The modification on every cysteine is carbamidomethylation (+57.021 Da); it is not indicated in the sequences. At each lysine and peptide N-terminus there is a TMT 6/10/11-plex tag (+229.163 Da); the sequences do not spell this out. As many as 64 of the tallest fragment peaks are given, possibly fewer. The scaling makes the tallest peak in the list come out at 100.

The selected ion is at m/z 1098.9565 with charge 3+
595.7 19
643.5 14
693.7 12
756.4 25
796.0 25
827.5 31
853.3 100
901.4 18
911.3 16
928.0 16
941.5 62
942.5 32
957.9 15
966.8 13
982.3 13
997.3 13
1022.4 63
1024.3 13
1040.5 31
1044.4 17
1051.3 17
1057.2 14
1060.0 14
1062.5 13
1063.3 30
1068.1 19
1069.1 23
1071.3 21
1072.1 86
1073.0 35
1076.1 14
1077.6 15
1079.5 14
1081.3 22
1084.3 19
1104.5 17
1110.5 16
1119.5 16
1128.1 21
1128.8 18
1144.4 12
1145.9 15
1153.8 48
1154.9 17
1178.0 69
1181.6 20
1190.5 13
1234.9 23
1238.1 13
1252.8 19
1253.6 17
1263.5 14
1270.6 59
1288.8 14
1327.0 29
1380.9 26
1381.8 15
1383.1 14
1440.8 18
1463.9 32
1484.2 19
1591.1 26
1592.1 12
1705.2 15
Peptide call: HAFEIIHLLTGENPLQVLVNAIINSGPR (very high, 99%)
Formula: C147[13C]4H245N40[15N]O41; Calculated monoisotopic mass: 3293.8451 Da; Explained intensity: 58%; Bond coverage: 11 of 27; Observed mass: 3293.848 Da
Fragment annotation: 853.3 y16(2+) or b13(2+), 1072.1 b17(2+), 1178.0 b19(2+) or y22(2+), 1022.4 b16(2+), 941.5 y9, 1270.6 b21(2+), 1153.8 y11, 942.5 y9+i, 1040.5 y10, 827.5 y8 or b5, 1327.0 b22(2+), 1591.1 y15 or b12, 1380.9 y13, 796.0 y15(2+) or b12(2+), 756.4 y7, 1128.1 b18(2+), 1252.8 y12, 1484.2 b25(2+), 1440.8 b24(2+), 901.4 b14(2+), 1253.6 y12+i, 1154.9 y11+i, 1381.8 y13+i, 1077.6 b7, 1705.2 y16 or b13, 643.5 y6

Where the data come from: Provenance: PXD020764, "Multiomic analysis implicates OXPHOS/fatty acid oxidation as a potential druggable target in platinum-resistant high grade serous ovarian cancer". The sample was prepared from Homo sapiens. The protease here was trypsin. MS/MS on Orbitrap Fusion, fragmentation by CID. The fragment scans are low resolution (about ±0.5 m/z).